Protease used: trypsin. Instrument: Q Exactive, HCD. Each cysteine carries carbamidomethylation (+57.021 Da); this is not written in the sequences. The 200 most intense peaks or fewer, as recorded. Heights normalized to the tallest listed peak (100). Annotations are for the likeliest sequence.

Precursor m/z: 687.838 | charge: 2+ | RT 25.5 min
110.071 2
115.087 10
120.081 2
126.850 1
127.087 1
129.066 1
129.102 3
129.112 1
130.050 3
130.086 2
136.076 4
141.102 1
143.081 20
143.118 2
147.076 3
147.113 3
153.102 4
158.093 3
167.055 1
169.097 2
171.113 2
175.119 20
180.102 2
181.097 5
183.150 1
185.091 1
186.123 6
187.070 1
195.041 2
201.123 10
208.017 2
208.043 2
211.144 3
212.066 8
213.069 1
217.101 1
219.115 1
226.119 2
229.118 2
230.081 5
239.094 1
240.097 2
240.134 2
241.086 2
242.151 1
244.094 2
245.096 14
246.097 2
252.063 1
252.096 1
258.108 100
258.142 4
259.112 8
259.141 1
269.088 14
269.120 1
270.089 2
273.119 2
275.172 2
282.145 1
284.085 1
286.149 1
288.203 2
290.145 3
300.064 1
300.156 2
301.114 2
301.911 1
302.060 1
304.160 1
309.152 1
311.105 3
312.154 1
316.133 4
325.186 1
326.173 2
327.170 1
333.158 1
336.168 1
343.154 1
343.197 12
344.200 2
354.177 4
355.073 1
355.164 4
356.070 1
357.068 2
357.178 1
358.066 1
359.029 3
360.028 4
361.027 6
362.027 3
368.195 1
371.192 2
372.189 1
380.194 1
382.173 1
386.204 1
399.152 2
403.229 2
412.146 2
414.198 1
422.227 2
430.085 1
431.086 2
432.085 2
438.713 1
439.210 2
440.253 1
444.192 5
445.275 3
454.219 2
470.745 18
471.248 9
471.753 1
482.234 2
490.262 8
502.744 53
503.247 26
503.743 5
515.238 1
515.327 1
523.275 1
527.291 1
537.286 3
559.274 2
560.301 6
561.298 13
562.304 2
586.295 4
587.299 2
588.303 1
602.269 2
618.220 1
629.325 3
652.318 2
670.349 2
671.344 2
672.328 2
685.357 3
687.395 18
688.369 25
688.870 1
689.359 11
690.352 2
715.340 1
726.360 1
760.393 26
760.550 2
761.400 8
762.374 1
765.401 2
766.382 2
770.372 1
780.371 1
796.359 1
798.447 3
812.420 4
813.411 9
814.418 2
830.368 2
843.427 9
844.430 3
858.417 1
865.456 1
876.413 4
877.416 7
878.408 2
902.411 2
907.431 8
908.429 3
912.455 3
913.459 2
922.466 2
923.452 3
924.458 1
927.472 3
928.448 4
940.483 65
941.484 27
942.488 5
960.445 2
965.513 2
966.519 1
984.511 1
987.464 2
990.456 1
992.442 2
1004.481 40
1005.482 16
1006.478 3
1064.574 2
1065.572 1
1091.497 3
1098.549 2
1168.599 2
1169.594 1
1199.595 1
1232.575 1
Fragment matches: {"175.119": "y1", "290.145": "y2", "403.229": "y3", "490.262": "y4", "561.298": "y5", "760.393": "y7", "907.431": "y8", "454.219": "y8(2+)", "1004.481": "y9", "502.744": "y9(2+)", "652.318": "y12(2+)", "143.081": "b2", "258.108": "b3", "371.192": "b4", "158.093": "y1-NH3", "273.119": "y2-NH3", "386.204": "y3-NH3", "671.344": "y6-H2O", "672.328": "y6-NH3", "372.189": "y7-NH3(2+)", "843.427": "y8-CH4SO", "940.483": "y9-CH4SO", "987.464": "y9-NH3", "470.745": "y9-CH4SO(2+)", "1168.599": "y11-CH4SO", "240.097": "b3-H2O", "796.359": "b8-H2O", "115.087": "a2", "343.197": "a4", "183.150": "int(LP-CO)", "187.070": "int(AD)", "201.123": "int(SI)", "211.144": "int(LP)", "217.101": "int(PM[+15.9949]-CO)", "229.118": "int(DL)", "245.096": "int(PM[+15.9949])", "300.156": "int(ADL)", "316.133": "int(PM[+15.9949]A)", "326.173": "int(DLP)", "444.192": "int(PM[+15.9949]AQ)", "129.112": "Imm-R", "246.097": "int(PM[+15.9949]) M+1", "259.112": "b3 M+1", "344.200": "a4 M+1", "471.248": "y9-CH4SO(2+) M+1", "471.753": "y9-CH4SO(2+) M+2", "503.247": "y9(2+) M+1", "562.304": "y5 M+1", "761.400": "y7 M+1", "844.430": "y8-CH4SO M+1", "908.429": "y8 M+1", "941.484": "y9-CH4SO M+1", "942.488": "y9-CH4SO M+2", "1005.482": "y9 M+1", "1006.478": "y9 M+2", "1169.594": "y11-CH4SO M+1"}
Shortlist:
1) AADLPM[+15.9949]AQASIDR (prob. 0.99)
Elemental formula: C56H95N17O21S
Calculated monoisotopic mass: 1373.6609 Da
Explained intensity: 62%
Order not fixed by the main ion series: A7-Q8